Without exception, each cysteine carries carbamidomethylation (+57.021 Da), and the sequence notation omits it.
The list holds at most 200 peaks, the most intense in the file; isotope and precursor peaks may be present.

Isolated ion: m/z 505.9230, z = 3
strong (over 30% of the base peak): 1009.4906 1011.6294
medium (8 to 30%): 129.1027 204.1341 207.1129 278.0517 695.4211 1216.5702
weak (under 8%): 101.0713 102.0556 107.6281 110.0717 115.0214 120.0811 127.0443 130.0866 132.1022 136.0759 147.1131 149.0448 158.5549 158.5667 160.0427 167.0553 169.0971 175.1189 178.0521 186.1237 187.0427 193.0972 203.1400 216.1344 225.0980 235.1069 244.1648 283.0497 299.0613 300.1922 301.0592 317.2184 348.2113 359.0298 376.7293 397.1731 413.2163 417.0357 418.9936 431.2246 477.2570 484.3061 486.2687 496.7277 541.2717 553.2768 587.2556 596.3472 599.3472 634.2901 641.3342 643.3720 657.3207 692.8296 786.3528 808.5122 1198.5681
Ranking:
- SFSHQAGASSKQPAL (moderate)
Precursor neutral mass: 1514.747 Da
Peak identities: 101.0713 is Imm-Q, 110.0717 is Imm-H, 120.0811 is Imm-F, 132.1022 is y1, 203.1400 is y2, 207.1129 is a2, 235.1069 is b2, 300.1922 is y3, 587.2556 is b5, 641.3342 is y13²⁺, 643.3720 is y6, 657.3207 is b13²⁺, 692.8296 is b14²⁺, 786.3528 is b8, 1198.5681 is b12-H2O, 1216.5702 is b12

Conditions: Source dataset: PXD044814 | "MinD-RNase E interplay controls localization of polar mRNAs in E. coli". Species sampled: Escherichia coli. Conditions of this sample: strain: chi1488 (minicell-producing); material: minicells (cell poles); extract: anti-GFP pull-down of MS2-GFP-bound RNA, on-bead tryptic digest. Proteolytic enzyme: trypsin. Measured on Q Exactive Plus. Peaks come from MaxQuant's processed lists, in which most multiply charged fragments are given as 1+.